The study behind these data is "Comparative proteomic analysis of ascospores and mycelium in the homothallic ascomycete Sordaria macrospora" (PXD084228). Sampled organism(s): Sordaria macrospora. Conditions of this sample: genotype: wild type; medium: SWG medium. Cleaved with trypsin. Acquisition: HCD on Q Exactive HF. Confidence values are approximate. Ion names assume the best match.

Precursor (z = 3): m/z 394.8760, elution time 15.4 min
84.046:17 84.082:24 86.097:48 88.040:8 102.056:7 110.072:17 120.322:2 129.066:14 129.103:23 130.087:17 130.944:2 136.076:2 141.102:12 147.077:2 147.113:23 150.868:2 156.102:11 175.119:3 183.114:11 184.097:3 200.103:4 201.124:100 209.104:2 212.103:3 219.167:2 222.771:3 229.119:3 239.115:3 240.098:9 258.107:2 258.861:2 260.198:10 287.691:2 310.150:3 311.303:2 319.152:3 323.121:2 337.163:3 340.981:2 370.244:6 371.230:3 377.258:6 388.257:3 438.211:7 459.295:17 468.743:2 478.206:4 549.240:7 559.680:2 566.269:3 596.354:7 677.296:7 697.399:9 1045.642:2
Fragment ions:
147.113 → y1
260.198 → y2
388.257 → y3
459.295 → y4
596.354 → y5
697.399 → y6
229.119 → b2
129.103 → y1-H2O
130.087 → y1-NH3
370.244 → y3-H2O
371.230 → y3-NH3
88.040 → a1
201.124 → a2
200.103 → AQ internal
209.104 → HA internal
239.115 → TH internal
240.098 → EQ-H2O internal
258.107 → EQ internal
310.150 → THA internal
337.163 → HAQ internal
438.211 → QTHA internal
84.046 → Imm-E-H2O
84.082 → Imm-K-NH3
86.097 → Imm-L/I
102.056 → Imm-E
110.072 → Imm-H
Candidates:
#1 DLEQTHAQIK (99%)
Theoretical neutral mass: 1181.6041 Da
Error: +1.8 ppm
Backbone bonds with an ion: 7 of 9
Protein match: Septin-type G domain-containing protein (SMACR_02641, A0A8S9A615)